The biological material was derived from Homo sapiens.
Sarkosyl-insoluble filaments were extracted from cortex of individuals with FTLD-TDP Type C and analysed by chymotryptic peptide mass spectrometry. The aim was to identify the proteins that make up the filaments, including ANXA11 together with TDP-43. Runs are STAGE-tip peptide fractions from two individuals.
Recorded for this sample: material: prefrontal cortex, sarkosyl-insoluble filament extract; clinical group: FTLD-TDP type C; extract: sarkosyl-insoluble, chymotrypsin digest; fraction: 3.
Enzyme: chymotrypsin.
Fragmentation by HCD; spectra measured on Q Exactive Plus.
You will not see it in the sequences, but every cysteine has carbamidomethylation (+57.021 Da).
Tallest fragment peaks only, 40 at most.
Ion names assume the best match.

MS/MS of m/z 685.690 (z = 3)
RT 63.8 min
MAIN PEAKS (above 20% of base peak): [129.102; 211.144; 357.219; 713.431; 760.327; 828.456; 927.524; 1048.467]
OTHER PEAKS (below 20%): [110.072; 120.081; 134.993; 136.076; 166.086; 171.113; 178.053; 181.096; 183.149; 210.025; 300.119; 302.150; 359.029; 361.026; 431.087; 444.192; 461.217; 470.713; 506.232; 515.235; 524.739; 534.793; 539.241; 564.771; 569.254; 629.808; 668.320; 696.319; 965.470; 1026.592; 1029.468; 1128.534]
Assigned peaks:
  713.431 y6
  357.219 y6++
  828.456 y7 +D
  927.524 y8 +V
  1026.592 y9 +V
  461.217 b4
  760.327 b7 +PSD
  1029.468 b10 +PTA
  515.235 b10++
  1128.534 b11 +V
  564.771 b11++
  444.192 b4-NH3
  470.713 b9-H2O++
  965.470 b10-CH4SO
  506.232 b10-H2O++
  171.113 internal AV
  300.119 internal PSD
  569.254 internal PSDPTA
Proposed sequence: KM[Oxidation]GQPSDPTAVVDPQTRVL, 90%
PTMs: oxidation on M2
Protein: Choline dehydrogenase, mitochondrial (CHDH, Q8NE62)
Precursor neutral mass: 2054.048 Da
Stretches of unproven order: K1-Q4, P5-D7, P8-A10, P14-L19